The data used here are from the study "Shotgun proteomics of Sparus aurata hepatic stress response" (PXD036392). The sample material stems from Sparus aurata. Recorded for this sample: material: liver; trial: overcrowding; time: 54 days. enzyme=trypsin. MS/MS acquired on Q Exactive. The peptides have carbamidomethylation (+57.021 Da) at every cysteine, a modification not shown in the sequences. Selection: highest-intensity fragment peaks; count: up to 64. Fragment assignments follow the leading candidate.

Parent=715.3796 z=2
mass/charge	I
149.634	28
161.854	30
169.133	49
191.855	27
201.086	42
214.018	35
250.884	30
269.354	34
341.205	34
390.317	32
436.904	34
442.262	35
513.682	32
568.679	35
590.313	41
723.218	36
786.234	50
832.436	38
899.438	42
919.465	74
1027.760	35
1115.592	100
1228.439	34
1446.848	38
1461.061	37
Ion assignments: y5 at 590.31, y7 at 832.44, y8 at 919.47, y10 at 1115.59
Possible peptides:
1. ISNPVSLEDSQLK (prob. 0.90)
Mods: none
Formula: C61H104N16O23
Precursor error: -1.0 ppm
Matched intensity: 25%
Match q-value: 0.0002
Observed mass: 1428.745 Da
Order taken from the database: I1-N3, P4-V5, L7-E8, D9-K13